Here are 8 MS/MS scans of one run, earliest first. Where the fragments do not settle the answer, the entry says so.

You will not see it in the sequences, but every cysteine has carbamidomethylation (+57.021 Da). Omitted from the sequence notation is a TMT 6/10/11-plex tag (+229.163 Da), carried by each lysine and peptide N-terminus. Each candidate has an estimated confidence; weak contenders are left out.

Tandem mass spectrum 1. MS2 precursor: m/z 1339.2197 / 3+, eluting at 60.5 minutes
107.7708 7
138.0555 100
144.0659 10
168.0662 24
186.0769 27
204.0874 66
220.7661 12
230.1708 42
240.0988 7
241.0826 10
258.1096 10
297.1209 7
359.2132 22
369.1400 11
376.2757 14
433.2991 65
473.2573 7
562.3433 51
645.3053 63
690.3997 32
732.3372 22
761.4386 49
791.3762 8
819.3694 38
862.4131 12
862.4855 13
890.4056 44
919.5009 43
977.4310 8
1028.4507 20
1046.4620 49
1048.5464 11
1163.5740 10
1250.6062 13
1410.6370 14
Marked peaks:
376.2757  y1 +K
433.2991  y2 +G
562.3433  y3 +E
690.3997  y4 +Q
761.4386  y5 +A
862.4855  y6 +T
919.5009  y7 +G
1048.5464  y8 +E
1163.5740  y9 +D
1250.6062  y10 +S
1410.6370  y11 +C
359.2132  b1 +E
473.2573  b3 +GG
645.3053  b5 +GD
732.3372  b6 +S
819.3694  b7 +S
890.4056  b8 +A
977.4310  b9 +S
1046.4620  b10-H3PO4
791.3762  a7
862.4131  a8
240.0988  internal EQ-H2O
258.1096  internal EQ
230.1708  cleaved tag
Putative peptide: EGGGDSSASS[+79.9663]PTEEEQEQGEM[+15.9949]SACSDEGTAQEGK
Confidence: 0.90
Other contenders: EGGGDSSAS[+79.9663]SPTEEEQEQGEM[+15.9949]SACSDEGTAQEGK (0.05)
Same sequence; the site is what is uncertain.

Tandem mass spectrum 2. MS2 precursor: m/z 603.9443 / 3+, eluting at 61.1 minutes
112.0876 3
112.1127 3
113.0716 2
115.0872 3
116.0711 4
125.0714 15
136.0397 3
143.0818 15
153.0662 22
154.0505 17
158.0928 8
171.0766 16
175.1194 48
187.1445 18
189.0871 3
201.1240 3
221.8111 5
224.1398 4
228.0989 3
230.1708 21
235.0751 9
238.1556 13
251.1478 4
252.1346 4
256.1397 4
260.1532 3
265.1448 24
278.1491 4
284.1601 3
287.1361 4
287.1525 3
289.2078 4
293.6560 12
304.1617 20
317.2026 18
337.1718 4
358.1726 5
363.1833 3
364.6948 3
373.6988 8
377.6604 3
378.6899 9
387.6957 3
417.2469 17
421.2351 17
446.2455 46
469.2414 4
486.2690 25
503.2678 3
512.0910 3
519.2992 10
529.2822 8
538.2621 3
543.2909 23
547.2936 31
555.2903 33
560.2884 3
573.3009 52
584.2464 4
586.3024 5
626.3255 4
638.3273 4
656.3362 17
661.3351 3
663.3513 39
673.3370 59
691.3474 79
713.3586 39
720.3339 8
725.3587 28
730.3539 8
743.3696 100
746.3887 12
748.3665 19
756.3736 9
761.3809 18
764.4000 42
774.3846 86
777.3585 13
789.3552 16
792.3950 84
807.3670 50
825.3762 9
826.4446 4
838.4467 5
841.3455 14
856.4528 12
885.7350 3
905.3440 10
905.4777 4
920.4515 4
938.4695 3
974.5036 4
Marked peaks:
175.1194  y1 +R
304.1617  y2 +E
417.2469  y3 +L
584.2464  y4 +S[+79.9663]
905.3440  y7 +SM[+15.9949]S
317.2026  b1 +S
446.2455  b2 +E
547.2936  b3 +T
691.3474  b5 +GS
792.3950  b6 +T
905.4777  b7 +I
158.0928  y1-NH3
287.1361  y2-NH3
486.2690  y4-H3PO4
573.3009  y5-H3PO4
287.1525  y5-H3PO4++
720.3339  y6-H3PO4
807.3670  y7-H3PO4
841.3455  y7-CH4SO
920.4515  y8-H3PO4
529.2822  b3-H2O
586.3024  b4-H2O
673.3370  b5-H2O
774.3846  b6-H2O
974.5036  b8-H2O
289.2078  a1
519.2992  a3
663.3513  a5
764.4000  a6
171.0766  internal ST-H2O
189.0871  internal ST
201.1240  internal IS
235.0751  internal SM[+15.9949]
112.0876  immonium R-NH3
230.1708  cleaved tag
Putative peptide: SETGSTISM[+15.9949]SS[+79.9663]LER
Confidence: 0.98

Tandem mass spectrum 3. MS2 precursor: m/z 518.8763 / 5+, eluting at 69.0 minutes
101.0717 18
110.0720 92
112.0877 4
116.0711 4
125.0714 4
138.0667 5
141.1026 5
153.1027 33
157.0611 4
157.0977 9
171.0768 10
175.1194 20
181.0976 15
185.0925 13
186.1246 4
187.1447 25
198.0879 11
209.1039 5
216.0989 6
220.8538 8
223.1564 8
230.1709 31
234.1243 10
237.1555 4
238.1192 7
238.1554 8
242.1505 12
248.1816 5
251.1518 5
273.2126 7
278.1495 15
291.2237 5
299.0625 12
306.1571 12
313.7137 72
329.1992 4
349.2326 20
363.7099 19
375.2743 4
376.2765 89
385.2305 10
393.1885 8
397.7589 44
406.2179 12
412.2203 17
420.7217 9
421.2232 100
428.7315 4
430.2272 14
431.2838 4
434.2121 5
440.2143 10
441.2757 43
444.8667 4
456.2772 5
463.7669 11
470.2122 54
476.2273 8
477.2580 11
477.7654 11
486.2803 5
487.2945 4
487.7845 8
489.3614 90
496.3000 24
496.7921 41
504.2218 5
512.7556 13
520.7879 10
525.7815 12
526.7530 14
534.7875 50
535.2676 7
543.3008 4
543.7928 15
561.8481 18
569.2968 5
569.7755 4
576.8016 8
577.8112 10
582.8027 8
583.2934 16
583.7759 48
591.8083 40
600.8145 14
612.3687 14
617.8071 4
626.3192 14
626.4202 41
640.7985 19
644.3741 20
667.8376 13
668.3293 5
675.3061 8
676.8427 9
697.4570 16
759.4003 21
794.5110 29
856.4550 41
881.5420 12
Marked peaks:
376.2765  y1 +K
489.3614  y2 +L
626.4202  y3 +H
313.7137  y3++
697.4570  y4 +A
349.2326  y4++
794.5110  y5 +P
397.7589  y5++
881.5420  y6 +S
441.2757  y6++
561.8481  y8++ +LQ
612.3687  y9++ +T
237.1555  b2++ +SR
329.1992  b4++ +PS
470.2122  b6++ +S[+79.9663]D
526.7530  b7++ +L
583.7759  b8++ +N
640.7985  b9++ +N
496.3000  y7-H2O++
496.7921  y7-NH3++
456.2772  b2-NH3
363.7099  b5-H3PO4++
421.2232  b6-H3PO4++
477.7654  b7-H3PO4++
534.7875  b8-H3PO4++
591.8083  b9-H3PO4++
675.3061  b10-H2O++
157.0977  internal PS-CO
185.0925  internal PS
198.0879  internal QS-H2O
209.1039  internal AH
216.0989  internal QS
223.1564  internal HL-CO
242.1505  internal LQ
251.1518  internal HL
306.1571  internal PAH
393.1885  internal SPAH
101.0717  immonium Q
110.0720  immonium H
112.0877  immonium R-NH3
230.1709  cleaved tag
Putative peptide: SRPSS[+79.9663]DLNNSTLQSPAHLK
Confidence: 0.90
Other contenders: SRPS[+79.9663]SDLNNSTLQSPAHLK (0.10)
Same sequence; the site is what is uncertain.

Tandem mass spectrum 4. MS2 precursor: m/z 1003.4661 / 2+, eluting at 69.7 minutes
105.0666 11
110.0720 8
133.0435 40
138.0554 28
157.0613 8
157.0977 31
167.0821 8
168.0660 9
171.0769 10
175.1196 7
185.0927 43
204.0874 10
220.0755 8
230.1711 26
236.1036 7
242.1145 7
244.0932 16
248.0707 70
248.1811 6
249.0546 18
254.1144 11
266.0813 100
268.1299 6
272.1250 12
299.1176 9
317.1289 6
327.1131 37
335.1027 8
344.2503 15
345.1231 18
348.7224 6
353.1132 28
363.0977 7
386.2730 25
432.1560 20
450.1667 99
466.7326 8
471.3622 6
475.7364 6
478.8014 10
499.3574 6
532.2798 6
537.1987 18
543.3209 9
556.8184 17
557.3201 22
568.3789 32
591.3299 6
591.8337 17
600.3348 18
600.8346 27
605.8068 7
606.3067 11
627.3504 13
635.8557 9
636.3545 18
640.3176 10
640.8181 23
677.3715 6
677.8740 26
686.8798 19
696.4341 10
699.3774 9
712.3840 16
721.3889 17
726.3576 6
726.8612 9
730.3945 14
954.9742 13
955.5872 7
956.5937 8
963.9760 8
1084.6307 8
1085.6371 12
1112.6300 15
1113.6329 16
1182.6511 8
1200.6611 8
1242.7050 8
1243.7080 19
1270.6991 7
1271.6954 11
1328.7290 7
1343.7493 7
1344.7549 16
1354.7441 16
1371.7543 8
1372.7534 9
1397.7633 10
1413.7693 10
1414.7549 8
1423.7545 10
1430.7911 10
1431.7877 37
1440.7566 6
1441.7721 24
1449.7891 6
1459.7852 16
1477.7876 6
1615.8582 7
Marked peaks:
266.0813  y2 +CS
353.1132  y3 +S
450.1667  y4 +P
537.1987  y5 +S
386.2730  b1 +R
499.3574  b2 +L
605.8068  b8++
248.0707  y2-H2O
335.1027  y3-H2O
432.1560  y4-H2O
568.3789  b3-H3PO4
696.4341  b4-H3PO4
1112.6300  b8-H3PO4
556.8184  b8-H3PO4++
600.3348  b9-H3PO4++
640.3176  b9-H2O++
1270.6991  b10-H3PO4
635.8557  b10-H3PO4++
1371.7543  b11-H3PO4
726.3576  b11-H2O++
471.3622  a2
254.1144  internal SPS-H2O
272.1250  internal SPS
327.1131  internal PSC-H2O
345.1231  internal PSC
133.0435  immonium C(cam)
230.1711  cleaved tag
557.3201  b8-H3PO4++ isotope
726.8612  b11-H2O++ isotope
1113.6329  b8-H3PO4 isotope
1372.7534  b11-H3PO4 isotope
Putative peptide: RLS[+79.9663]QSSLESATSPSCS
Confidence: 0.70
Other contenders: RLSQSS[+79.9663]LESATSPSCS (0.20); RLSQS[+79.9663]SLESATSPSCS (0.05)
Same sequence; the site is what is uncertain.

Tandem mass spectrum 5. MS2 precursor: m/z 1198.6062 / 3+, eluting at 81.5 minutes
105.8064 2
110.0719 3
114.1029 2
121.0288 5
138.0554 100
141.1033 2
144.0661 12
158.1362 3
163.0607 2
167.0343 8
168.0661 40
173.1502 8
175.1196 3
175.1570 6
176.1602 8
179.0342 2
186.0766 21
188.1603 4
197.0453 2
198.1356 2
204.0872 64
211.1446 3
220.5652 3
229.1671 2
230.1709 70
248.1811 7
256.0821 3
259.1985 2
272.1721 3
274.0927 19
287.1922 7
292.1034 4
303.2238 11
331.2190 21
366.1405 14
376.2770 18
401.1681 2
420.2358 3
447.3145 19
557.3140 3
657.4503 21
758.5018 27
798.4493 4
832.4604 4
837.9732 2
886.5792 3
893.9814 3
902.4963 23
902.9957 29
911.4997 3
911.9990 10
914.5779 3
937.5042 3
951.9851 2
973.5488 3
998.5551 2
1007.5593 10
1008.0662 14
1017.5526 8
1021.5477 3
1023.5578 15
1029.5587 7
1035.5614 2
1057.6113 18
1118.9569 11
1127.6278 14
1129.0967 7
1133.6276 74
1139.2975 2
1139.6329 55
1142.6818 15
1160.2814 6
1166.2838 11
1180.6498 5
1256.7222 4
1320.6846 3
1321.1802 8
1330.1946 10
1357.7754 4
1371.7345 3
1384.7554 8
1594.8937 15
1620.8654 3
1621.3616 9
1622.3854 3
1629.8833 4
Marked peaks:
376.2770  y1 +K
447.3145  y2 +A
657.4503  y4 +PI
758.5018  y5 +T
1057.6113  y8 +PSD
1384.7554  y11 +PTE
331.2190  b1 +T
557.3140  b3 +PE
914.5779  b4 +K
1142.6818  b6 +LD
1256.7222  b7 +N
1357.7754  b8 +T
902.4963  y15-H3PO4++
1594.8937  b11-H3PO4
303.2238  a1
886.5792  a4
401.1681  internal PSDT
230.1709  cleaved tag
902.9957  y15-H3PO4++ isotope
Putative peptide: TPEKLDNTPAS[+79.9663]PPRS[+79.9663]PTEPSDTPIAK
Confidence: 0.95

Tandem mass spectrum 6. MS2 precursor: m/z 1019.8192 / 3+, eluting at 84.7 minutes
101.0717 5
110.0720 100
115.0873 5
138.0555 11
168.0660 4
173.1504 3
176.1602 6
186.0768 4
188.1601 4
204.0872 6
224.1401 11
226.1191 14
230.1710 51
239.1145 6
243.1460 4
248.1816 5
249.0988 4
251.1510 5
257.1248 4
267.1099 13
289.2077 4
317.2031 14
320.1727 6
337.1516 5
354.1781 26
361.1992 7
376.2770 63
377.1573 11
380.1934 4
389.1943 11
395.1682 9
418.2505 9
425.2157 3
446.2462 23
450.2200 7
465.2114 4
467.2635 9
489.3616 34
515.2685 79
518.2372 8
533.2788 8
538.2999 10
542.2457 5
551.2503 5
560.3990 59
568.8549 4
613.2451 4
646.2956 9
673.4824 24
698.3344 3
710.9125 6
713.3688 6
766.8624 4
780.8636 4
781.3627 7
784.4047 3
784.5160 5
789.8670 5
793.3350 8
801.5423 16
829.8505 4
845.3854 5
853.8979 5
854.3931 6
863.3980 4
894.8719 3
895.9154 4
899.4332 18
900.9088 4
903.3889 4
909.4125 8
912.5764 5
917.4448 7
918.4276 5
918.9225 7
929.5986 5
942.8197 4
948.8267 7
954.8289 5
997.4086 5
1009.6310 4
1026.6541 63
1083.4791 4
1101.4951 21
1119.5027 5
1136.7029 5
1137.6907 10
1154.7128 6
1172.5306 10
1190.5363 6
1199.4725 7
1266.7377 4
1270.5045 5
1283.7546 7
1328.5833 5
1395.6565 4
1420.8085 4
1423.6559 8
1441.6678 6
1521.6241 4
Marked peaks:
376.2770  y1 +K
489.3616  y2 +I
560.3990  y3 +A
673.4824  y4 +I
801.5423  y5 +Q
929.5986  y6 +Q
1026.6541  y7 +P
1154.7128  y8 +Q
1283.7546  y9 +E
1420.8085  y10 +H
710.9125  y10++
317.2031  b1 +S
446.2462  b2 +E
613.2451  b3 +S[+79.9663]
997.4086  b7
1199.4725  b9 +SD
1270.5045  b10 +A
784.5160  y5-NH3
912.5764  y6-NH3
1009.6310  y7-NH3
1137.6907  y8-NH3
1266.7377  y9-NH3
515.2685  b3-H3PO4
713.3688  b5-H3PO4
793.3350  b5-H2O
784.4047  b6-H3PO4
899.4332  b7-H3PO4
1101.4951  b9-H3PO4
1172.5306  b10-H3PO4
289.2077  a1
418.2505  a2
226.1191  internal QP
239.1145  internal HE-CO
249.0988  internal HE-H2O
251.1510  internal LH
257.1248  internal QQ
267.1099  internal HE
354.1781  internal QPQ
377.1573  internal HEQ-H2O
380.1934  internal LHE
395.1682  internal HEQ
467.2635  internal PQQI
538.2999  internal PQQIA
101.0717  immonium Q
110.0720  immonium H
230.1710  cleaved tag
Putative peptide: SES[+79.9663]PTADSDASS[+79.9663]LHEQPQQIAIK
Confidence: 0.55
Other contenders: SES[+79.9663]PTADSDAS[+79.9663]SLHEQPQQIAIK (0.35)
Same sequence; the site is what is uncertain.

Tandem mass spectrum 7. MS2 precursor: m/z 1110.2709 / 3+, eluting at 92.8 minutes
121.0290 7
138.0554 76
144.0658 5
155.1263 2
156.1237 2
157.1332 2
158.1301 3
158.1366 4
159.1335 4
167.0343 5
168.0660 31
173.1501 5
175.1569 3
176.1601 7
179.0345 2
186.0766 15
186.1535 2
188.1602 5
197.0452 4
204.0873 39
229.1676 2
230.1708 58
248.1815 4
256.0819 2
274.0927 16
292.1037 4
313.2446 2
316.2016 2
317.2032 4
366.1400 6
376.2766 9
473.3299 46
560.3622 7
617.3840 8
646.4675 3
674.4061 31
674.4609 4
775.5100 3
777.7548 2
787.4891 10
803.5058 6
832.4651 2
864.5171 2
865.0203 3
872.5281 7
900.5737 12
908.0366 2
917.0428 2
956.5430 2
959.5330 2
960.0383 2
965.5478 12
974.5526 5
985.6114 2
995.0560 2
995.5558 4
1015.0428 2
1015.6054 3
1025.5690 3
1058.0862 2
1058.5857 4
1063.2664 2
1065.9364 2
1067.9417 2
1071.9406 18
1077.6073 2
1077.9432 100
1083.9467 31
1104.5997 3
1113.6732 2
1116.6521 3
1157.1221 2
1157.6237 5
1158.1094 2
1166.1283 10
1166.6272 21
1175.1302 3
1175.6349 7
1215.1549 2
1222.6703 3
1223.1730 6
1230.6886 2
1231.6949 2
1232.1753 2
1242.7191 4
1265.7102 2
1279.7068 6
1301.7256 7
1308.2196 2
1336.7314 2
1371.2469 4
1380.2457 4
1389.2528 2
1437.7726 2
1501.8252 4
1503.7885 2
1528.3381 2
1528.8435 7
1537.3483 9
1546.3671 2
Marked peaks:
376.2766  y1 +K
473.3299  y2 +P
560.3622  y3 +S
617.3840  y4 +G
674.4061  y5 +G
787.4891  y6 +I
900.5737  y7 +L
1015.6054  y8 +D
1116.6521  y9 +T
1230.6886  y10 +N
1301.7256  y11 +A
1503.7885  y13 +SD
959.5330  y15++ +GK
995.0560  y16++ +A
317.2032  b1 +S
674.4609  b2 +K
803.5058  b3 +E
872.5281  b4-H3PO4
985.6114  b5-H3PO4
1113.6732  b6-H3PO4
1242.7191  b7-H3PO4
864.5171  b10-H3PO4++
908.0366  b11-H3PO4++
965.5478  b12-H3PO4++
1058.0862  b14-H3PO4++
1166.1283  b16-H3PO4++
1222.6703  b17-H3PO4++
646.4675  a2
775.5100  a3
1077.6073  prec-H3PO4+++
1104.5997  prec-NH3+++
230.1708  cleaved tag
865.0203  b10-H3PO4++ isotope
960.0383  y15++ isotope
995.5558  y16++ isotope
1058.5857  b14-H3PO4++ isotope
1166.6272  b16-H3PO4++ isotope
1223.1730  b17-H3PO4++ isotope
1231.6949  y10 isotope
Putative peptide: SKES[+79.9663]LQEAGKSDANTDLIGGSPK
Confidence: 0.99

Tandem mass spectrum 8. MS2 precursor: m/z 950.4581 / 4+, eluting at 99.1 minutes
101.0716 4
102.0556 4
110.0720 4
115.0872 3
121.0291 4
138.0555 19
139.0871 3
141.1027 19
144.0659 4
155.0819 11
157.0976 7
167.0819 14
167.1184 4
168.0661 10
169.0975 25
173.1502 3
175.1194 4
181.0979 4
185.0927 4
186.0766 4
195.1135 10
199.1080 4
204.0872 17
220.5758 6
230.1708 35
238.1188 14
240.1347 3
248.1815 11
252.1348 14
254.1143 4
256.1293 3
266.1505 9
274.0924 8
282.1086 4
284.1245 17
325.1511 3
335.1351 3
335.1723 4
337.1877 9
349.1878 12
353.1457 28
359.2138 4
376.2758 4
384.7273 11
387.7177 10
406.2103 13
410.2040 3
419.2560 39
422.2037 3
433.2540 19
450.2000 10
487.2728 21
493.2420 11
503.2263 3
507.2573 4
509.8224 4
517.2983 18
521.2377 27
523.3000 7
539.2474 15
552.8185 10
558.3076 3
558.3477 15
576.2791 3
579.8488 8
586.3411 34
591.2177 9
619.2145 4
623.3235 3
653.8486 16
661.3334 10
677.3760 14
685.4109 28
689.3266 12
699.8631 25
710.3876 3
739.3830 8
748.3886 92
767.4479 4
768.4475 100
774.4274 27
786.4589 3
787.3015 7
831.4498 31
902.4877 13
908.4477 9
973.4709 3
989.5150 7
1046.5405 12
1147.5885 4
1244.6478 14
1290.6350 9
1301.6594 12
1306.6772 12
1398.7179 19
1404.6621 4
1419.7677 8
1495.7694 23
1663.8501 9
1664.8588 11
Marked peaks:
175.1194  y1 +R
523.3000  y5
677.3760  y7 +PG
774.4274  y8 +P
387.7177  y8++
831.4498  y9 +G
902.4877  y10 +A
989.5150  y11 +S
1046.5405  y12 +G
1147.5885  y13 +T
1244.6478  y14 +P
1301.6594  y15 +G
1398.7179  y16 +P
699.8631  y16++
1495.7694  y17 +P
748.3886  y17++
1663.8501  y19 +PA
359.2138  b1 +E
487.2728  b2 +Q
586.3411  b3 +V
685.4109  b4 +V
1404.6621  b11
739.3830  y17-H2O++
768.4475  b5-H3PO4
1306.6772  b11-H3PO4
1419.7677  b12-H3PO4
558.3477  a3
141.1027  internal PA-CO
155.0819  internal PG
167.1184  internal PP-CO
169.0975  internal PA
181.0979  internal PT-H2O
195.1135  internal PP
199.1080  internal PT
238.1188  internal GPT-H2O
240.1347  internal PAA
252.1348  internal PPG
256.1293  internal GPT
266.1505  internal PPA
284.1245  internal PAD
337.1877  internal PPAA
349.1878  internal PPGP
406.2103  internal PGPPG
410.2040  internal PGPTG
507.2573  internal PPGPTG
539.2474  internal PPAASD
619.2145  internal PADS[+79.9663]PA
101.0716  immonium Q
102.0556  immonium E
230.1708  cleaved tag
1664.8588  y19 isotope
Putative peptide: EQVVT[+79.9663]PPAASDIPADS[+79.9663]PAPAPPGPTGSAGPPGPPGPR
Confidence: 0.99

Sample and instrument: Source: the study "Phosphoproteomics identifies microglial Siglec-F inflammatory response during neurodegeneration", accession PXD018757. Origin (species): Mus musculus. Urea lysis, trypsin digestion, TMT 6/10-plex labelling, pTyr IP plus IMAC, pSer/pThr motif IP, high-pH fractionation, Fe-NTA; nanoLC-MS/MS on Q Exactive Plus/HF-X Orbitrap, HCD. Conditions of this sample: method: TMT labelled, phosphopeptide enrichment, LC-MS/MS. Proteolysis: trypsin. The peptide ions were fragmented by HCD.